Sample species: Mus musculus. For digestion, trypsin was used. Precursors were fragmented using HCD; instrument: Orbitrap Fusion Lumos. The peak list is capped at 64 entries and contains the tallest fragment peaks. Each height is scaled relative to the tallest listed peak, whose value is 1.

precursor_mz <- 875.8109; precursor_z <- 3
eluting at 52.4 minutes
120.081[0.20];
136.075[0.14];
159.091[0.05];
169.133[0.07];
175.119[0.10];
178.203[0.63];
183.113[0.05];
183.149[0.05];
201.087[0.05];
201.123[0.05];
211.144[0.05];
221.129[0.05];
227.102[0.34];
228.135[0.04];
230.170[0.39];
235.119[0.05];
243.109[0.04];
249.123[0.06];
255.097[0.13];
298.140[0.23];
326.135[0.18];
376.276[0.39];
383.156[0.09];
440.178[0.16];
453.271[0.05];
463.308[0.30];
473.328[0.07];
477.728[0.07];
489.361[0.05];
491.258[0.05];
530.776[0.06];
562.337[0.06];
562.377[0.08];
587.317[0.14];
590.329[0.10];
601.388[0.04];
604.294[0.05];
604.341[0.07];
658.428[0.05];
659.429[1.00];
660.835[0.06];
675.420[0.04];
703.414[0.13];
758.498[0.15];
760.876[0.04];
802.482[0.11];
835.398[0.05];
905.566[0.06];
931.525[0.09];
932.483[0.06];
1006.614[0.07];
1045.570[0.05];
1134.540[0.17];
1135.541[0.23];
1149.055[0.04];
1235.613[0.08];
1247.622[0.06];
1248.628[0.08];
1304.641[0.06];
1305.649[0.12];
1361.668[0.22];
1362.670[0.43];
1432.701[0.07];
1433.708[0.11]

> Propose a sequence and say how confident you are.
* LPLEHLVENQM(ox)AEVTFVPVSK(tmt) (confidence 0.99)

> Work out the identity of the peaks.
{"imm. F": 120.081, "a2": 183.149, "b2": 211.144, "tag ion": 230.170, "y1": 376.276, "b4": 453.271, "y2": 463.308, "a5": 562.337, "y3": 562.377, "b10^2": 587.317, "b5": 590.329, "y4": 659.429, "b11^2": 660.835, "a6": 675.420, "b6": 703.414, "y5": 758.498, "b13^2": 760.876, "b7": 802.482, "y6": 905.566, "b8": 931.525, "y7": 1006.614, "b9": 1045.570}

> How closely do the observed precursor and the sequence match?
Computed m/z 875.8102, giving +0.8 ppm error.